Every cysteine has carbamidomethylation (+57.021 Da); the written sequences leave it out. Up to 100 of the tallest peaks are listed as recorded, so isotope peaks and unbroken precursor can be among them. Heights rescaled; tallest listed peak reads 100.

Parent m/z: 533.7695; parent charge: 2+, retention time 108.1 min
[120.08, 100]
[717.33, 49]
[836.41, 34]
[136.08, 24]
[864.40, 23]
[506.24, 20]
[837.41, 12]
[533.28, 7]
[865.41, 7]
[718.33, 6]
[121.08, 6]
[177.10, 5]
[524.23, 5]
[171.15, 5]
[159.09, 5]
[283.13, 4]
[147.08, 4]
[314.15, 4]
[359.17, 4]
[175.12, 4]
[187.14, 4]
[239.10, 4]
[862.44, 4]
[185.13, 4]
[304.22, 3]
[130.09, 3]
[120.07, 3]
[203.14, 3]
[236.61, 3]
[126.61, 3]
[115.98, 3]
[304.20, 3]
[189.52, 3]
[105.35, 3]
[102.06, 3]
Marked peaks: 203.14 [y2+ +LA] | 359.17 [b3+ +RDS] | 506.24 [b4+ +F] | 717.33 [b6+ +PN] | 864.40 [b7+ +F] | 185.13 [y2-H2O+] | 836.41 [a7+] | 120.08 [imm F] | 121.08 [imm F isotope] | 718.33 [b6+ isotope] | 837.41 [a7+ isotope] | 865.41 [b7+ isotope]
What it could be:
* RDSFPNFLA: 0.95
PTMs: none; Precursor mass error: +0.1 ppm; Explained intensity: 71%; Cleavages seen: 4 of 8; From protein: NADH dehydrogenase [ubiquinone] 1 beta subcomplex subunit 7 (NDUFB7, P17568); Residues: 71-79; Species: Homo sapiens; Termini: one end was not made by the enzyme

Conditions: The sample was prepared from Homo sapiens. Sample conditions: material: brain microvessels; extract: tryptic peptides (FASP). The protease used was trypsin. Instrument: Q Exactive HF; fragmentation: HCD.